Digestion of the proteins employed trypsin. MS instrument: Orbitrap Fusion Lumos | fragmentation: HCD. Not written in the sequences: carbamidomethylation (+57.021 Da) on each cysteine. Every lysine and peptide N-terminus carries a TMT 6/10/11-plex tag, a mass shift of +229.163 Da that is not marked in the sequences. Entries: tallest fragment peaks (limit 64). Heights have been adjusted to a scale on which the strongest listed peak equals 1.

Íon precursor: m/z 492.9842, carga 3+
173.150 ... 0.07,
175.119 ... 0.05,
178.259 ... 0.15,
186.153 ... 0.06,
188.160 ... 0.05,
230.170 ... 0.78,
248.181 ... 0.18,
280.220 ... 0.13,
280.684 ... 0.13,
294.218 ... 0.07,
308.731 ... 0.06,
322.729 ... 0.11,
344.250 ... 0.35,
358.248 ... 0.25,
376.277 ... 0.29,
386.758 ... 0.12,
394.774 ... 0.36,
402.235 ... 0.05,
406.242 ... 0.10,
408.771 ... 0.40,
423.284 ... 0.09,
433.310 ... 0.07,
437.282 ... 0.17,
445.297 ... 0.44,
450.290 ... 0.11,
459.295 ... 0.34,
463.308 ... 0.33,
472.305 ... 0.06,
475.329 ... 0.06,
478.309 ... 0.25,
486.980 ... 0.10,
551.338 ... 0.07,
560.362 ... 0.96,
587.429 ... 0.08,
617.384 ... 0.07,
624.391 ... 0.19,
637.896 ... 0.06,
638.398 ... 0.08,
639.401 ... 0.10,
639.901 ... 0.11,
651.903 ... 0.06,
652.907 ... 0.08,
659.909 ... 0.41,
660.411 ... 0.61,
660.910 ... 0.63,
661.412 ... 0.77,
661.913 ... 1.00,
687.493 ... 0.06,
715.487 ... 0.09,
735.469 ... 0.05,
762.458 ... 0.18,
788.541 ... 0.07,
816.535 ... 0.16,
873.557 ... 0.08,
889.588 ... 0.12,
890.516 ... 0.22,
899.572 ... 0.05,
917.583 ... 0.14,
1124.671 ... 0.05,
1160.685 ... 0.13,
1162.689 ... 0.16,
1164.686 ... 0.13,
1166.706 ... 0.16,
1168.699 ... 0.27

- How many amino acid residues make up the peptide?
  It has 8 residues.

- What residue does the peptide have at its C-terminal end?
  Lysine [K].

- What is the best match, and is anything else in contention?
  KGATTPSK
Assignment confidence: very high
Other possibilities: nothing close

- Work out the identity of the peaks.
  intact tag	230.170
y3 2+	280.684
b1 2+	294.218
b2 2+	322.729
b3 2+	358.248
y1	376.277
b4 2+	408.771
y2-H2O	445.297
b5-H2O 2+	450.290
b5 2+	459.295
y2	463.308
precursor-H2O 3+	486.980
b7 2+	551.338
y3	560.362
b1	587.429
y4	661.412
a3	687.493
b3	715.487
y5	762.458
a4	788.541
b4	816.535
a5	889.588
y7	890.516
b5-H2O	899.572
b5	917.583

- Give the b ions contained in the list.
  b1, b2, b3, b4, b5 and b7.